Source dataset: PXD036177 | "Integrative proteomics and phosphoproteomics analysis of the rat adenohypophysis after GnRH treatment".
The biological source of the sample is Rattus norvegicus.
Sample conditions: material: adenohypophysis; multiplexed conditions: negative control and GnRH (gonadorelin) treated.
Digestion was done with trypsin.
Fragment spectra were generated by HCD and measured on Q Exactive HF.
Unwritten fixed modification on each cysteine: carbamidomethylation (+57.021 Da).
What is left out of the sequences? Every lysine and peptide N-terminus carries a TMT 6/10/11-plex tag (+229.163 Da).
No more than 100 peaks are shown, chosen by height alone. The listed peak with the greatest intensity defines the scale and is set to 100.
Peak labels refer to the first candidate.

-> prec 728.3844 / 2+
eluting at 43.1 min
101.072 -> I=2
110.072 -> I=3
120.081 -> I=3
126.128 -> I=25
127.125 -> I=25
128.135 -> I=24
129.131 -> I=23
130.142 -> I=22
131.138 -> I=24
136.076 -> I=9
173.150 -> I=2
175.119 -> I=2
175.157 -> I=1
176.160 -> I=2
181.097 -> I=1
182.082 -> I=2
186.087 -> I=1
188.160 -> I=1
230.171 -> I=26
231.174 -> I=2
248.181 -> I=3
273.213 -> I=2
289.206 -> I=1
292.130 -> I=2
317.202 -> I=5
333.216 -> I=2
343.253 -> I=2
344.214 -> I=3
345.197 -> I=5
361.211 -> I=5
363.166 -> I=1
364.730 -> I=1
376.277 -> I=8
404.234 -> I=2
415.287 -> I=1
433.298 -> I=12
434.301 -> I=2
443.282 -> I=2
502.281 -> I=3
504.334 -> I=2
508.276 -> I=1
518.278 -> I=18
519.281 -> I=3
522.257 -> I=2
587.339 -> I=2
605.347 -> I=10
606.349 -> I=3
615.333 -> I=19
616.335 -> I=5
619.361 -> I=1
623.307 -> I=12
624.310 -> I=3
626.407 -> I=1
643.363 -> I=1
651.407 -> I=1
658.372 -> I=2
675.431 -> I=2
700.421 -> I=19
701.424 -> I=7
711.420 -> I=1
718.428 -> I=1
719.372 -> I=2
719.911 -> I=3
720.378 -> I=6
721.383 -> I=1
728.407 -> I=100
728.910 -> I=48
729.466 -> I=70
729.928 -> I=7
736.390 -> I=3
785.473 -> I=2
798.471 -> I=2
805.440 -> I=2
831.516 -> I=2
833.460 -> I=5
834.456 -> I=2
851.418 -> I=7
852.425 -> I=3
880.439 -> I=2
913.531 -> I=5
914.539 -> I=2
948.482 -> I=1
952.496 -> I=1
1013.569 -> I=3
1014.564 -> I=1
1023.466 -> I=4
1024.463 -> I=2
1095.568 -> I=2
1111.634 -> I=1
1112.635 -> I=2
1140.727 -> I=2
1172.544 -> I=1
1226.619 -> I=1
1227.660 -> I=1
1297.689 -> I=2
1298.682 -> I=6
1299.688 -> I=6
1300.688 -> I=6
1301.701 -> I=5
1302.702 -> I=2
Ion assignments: 376.277 (y(1)) | 433.298 (y(2)) | 605.347 (y(4)) | 720.378 (y(5)) | 833.460 (y(6)) | 948.482 (y(7)) | 361.211 (b(1)) | 508.276 (b(2)) | 623.307 (b(3)) | 736.390 (b(4)) | 851.418 (b(5)) | 1023.466 (b(7)) | 415.287 (y(2)-H2O) | 587.339 (y(4)-H2O) | 333.216 (a(1)) | 719.372 (p-H2O++) | 120.081 (imm F) | 230.171 (whole tag) | 126.128 (tag reporter) | 127.125 (tag reporter) | 128.135 (tag reporter) | 129.131 (tag reporter) | 130.142 (tag reporter) | 131.138 (tag reporter) | 231.174 (whole tag isotope) | 434.301 (y(2) isotope) | 606.349 (y(4) isotope) | 624.310 (b(3) isotope) | 721.383 (y(5) isotope) | 834.456 (y(6) isotope) | 852.425 (b(5) isotope) | 1024.463 (b(7) isotope)
Shortlist:
1. MFDLN[Deamidated]GDGK 99%
Modifications: deamidation on N5
Elemental formula: C58[13C]8H104N12[15N]2O20S
Cleavages seen: 7 of 8
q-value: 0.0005
Stretches of unproven order: G6-D7